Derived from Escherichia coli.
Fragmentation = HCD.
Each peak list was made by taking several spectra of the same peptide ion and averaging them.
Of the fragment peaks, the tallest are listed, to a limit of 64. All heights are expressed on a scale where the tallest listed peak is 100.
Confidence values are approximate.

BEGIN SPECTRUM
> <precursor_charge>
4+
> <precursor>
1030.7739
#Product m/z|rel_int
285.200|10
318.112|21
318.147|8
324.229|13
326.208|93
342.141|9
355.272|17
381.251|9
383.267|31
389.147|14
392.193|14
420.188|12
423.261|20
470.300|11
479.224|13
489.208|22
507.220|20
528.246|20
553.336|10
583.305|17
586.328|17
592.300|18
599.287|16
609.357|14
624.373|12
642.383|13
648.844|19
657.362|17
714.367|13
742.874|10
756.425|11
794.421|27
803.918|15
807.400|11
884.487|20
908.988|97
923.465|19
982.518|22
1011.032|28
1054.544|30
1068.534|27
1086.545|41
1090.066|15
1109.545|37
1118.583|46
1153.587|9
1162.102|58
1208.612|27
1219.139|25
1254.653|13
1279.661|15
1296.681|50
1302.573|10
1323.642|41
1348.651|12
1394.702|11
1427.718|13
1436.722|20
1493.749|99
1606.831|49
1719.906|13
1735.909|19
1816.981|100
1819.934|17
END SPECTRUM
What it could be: {"LAVVSTANQDSPLMGEAISGASGFPILGLDVWEHAYYLK": 0.99}
Mods: none; Molecular formula: C188H287N45O57S; Bonds covered: 27 of 38
Fragment annotation:
mz,ion
318.112,int. MGE
324.229,int. PIL
355.272,a4
381.251,int. PILG
383.267,b4
389.147,int. MGEA
423.261,y3
470.300,b5
528.246,int. PLMGE
553.336,b6-H2O
586.328,y4
599.287,int. PLMGEA
609.357,int. PILGLD
624.373,b7-H2O
642.383,b7
657.362,y5
756.425,b8
794.421,y6
803.918,y13++
884.487,b9
908.988,y15++
923.465,y7
982.518,y16++
1011.032,y17++
1054.544,y18++
1068.534,b11-H2O
1086.545,b11
1090.066,y19++
1109.545,y8
1118.583,y20++
1153.587,y21-NH3++
1162.102,y21++
1208.612,y9
1296.681,b13
1323.642,y10
1427.718,b14
1436.722,y11
1493.749,y12
1606.831,y13
1719.906,y14
1816.981,y15